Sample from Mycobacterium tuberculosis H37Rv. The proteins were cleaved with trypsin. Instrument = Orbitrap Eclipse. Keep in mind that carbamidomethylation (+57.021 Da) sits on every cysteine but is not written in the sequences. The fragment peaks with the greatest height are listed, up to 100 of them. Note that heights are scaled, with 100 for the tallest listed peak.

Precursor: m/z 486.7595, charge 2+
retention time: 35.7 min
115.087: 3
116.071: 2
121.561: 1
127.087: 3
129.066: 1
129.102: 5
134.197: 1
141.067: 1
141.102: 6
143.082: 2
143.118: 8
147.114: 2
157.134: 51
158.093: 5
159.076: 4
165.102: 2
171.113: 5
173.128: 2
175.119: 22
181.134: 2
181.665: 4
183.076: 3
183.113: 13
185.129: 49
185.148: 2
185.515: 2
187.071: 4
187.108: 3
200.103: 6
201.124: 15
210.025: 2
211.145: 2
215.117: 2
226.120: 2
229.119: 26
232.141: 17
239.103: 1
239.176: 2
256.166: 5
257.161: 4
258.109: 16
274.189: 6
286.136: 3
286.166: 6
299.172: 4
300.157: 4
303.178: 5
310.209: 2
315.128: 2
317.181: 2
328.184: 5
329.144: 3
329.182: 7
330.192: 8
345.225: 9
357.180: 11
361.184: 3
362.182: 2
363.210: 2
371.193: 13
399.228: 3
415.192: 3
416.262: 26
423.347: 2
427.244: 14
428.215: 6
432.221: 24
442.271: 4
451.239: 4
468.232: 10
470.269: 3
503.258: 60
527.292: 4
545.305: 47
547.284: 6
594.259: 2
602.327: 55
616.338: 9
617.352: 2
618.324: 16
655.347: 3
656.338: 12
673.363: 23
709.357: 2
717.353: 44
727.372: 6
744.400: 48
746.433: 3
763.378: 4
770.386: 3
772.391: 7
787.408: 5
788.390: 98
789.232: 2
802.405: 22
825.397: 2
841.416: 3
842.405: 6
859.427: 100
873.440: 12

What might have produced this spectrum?
IAADVAAEGR
How sure: 99%

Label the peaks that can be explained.
- y9, 859.427
- y8, 788.390
- y5, 503.258
- y6, 602.327
- a2, 157.134
- b2, 185.129
- y7, 717.353
- y4, 432.221
- y1, 175.119
- y2, 232.141
- int(AAD), 258.109
- b4, 371.193
- int(AADV), 357.180
- int(VA-CO), 143.118
- y9-NH3, 842.405
- int(VA), 171.113
- y1-NH3, 158.093
- b3, 256.166
- int(AD), 187.071
- int(AD-CO), 159.076
- int(AA-CO), 115.087
- y3, 361.184
- y9-H2O, 841.416
- y4-NH3, 415.192
- int(AAEG), 329.144
- y8-H2O, 770.386
- int(AA), 143.082
- y2-NH3, 215.117
Likely interfering peptide: LDAQEAAVR, charge 2, m/z 486.76; its peaks: b2 229.119, y2 274.189, b3 300.157, y3 345.225, y4 416.262, b4 428.215, y5 545.305, y6 673.363, y7 744.400